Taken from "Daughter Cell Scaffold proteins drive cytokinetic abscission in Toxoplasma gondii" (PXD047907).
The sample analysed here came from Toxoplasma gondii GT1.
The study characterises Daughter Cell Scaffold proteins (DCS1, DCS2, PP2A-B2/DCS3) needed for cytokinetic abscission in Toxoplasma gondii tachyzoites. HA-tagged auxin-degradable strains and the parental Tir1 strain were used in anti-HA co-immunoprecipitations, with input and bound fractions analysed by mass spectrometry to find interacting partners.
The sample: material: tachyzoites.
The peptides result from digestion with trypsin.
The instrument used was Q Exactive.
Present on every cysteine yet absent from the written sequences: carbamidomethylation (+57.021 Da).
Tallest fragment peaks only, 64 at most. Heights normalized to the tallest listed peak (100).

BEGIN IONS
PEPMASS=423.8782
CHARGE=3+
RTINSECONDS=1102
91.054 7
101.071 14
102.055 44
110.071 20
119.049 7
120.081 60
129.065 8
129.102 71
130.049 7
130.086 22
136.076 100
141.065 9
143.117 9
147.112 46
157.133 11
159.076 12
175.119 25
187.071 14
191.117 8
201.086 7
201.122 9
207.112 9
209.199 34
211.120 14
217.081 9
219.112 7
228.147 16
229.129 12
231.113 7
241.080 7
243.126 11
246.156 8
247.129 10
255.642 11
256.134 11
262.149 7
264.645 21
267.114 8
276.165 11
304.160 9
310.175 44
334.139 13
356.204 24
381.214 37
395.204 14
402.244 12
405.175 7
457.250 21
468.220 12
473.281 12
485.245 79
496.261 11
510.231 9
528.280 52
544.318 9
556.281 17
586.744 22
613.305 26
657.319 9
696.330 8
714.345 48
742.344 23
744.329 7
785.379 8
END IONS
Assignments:
y1	147.112
y2	310.175
y3	381.214
y4	528.280
y4(2+)	264.645
y5	657.319
y6	714.345
y7	785.379
b2	228.147
b3	356.204
b4	485.245
b4(2+)	243.126
b5	556.281
b6	613.305
b7	742.344
y1-18	129.102
y1-17	130.086
y4-17(2+)	256.134
y6-18	696.330
b2-17	211.120
b4-17	468.220
a4	457.250
int AG	129.065
int GE-28	159.076
int GE	187.071
int FA-28	191.117
int EA	201.086
int FA	219.112
int GEF	334.139
int AGEF	405.175
immonium Q	101.071
immonium E	102.055
immonium F	120.081
immonium Y	136.076
Likeliest peptide: ARQEAGEFAYK
Confidence in the match: 99%
Competing matches: nothing close
Modified residues: none | Chemical formula: C56H84N16O18 | Matched intensity: 73% | Bonds covered: 9 of 10 | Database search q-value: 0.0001 | Source protein: Putative proteasome subunit alpha1 (TGGT1_242290, A0A125YL90)